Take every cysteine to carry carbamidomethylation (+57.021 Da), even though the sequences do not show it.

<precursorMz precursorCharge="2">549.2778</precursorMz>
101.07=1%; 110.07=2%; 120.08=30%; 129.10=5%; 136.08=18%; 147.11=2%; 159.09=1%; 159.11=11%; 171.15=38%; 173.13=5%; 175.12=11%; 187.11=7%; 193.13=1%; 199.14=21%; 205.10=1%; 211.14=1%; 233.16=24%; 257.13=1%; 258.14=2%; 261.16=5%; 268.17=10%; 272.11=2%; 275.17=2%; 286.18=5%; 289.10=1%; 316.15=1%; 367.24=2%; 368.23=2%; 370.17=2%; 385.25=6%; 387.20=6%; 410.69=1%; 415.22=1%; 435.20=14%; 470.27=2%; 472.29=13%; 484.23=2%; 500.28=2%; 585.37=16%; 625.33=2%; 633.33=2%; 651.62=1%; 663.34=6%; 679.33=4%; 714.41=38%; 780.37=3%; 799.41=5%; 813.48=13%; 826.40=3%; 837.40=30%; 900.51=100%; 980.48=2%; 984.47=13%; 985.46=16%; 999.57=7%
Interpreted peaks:
147.11  y1
275.17  y2
435.20  y3
679.33  y5
780.37  y6
837.40  y7
984.47  y8
261.16  b2
663.34  b6
129.10  y1-H2O
258.14  y2-NH3
410.69  y7-NH3^2+
233.16  a2
101.07  imm Q
120.08  imm F
Best match: IFGTMLCQK
Certainty: confident, 99%
Formula: C48H80N12O13S2
Intensity explained: 27%
Bonds covered: 7 of 8
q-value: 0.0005
Looks chimeric with: VVSVELSPLR/2 at m/z 549.83, with y1 175.12, b2 199.14, b3 286.18, y3 385.25, y4 472.29, y5 585.37, y6 714.41, y7 813.48, y8 900.51

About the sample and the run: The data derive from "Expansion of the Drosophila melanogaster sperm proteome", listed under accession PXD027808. The sample originates from Drosophila melanogaster. Recorded for this sample: strain: w1118; material: sperm from seminal vesicles; time: 7 days old; medium: cornmeal medium. The proteins had been digested by trypsin. Tandem mass spectra were obtained on Q Exactive.